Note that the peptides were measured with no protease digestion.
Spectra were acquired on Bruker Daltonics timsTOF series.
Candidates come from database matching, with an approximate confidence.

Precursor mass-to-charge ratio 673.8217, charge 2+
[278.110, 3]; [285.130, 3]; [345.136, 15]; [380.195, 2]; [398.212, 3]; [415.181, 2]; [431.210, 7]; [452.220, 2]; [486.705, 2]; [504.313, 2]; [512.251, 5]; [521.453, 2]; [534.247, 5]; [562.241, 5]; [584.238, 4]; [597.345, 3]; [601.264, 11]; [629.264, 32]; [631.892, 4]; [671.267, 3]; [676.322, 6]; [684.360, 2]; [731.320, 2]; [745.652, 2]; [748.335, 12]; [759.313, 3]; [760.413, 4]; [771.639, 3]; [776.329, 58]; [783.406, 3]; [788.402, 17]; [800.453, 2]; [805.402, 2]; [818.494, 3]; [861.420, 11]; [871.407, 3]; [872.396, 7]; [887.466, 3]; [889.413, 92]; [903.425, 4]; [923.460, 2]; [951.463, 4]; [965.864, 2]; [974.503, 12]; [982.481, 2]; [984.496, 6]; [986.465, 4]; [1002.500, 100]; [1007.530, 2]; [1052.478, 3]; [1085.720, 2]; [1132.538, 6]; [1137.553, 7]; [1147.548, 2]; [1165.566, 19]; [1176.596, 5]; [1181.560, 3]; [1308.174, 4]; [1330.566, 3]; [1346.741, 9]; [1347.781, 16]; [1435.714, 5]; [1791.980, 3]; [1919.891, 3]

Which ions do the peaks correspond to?
  278.110 int(YN)
  285.130 int(HF)
  398.212 int(HFL)
  512.251 int(NHFL)
  562.241 int(YNHF)
  601.264 a5
  629.264 b5
  748.335 a6
  759.313 b6-NH3
  776.329 b6
  861.420 a7
  871.407 b7-H2O
  872.396 b7-NH3
  889.413 b7
  974.503 a8
  984.496 b8-H2O
  1002.500 b8
  1132.538 y8
  1137.553 a9
  1147.548 b9-H2O
  1165.566 b9

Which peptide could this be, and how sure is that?
DVYNHFLLYY (prob. 99%)

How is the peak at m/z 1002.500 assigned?
m/z 1002.500: b8, the first 8 residues (DVYNHFLL), charge 1+.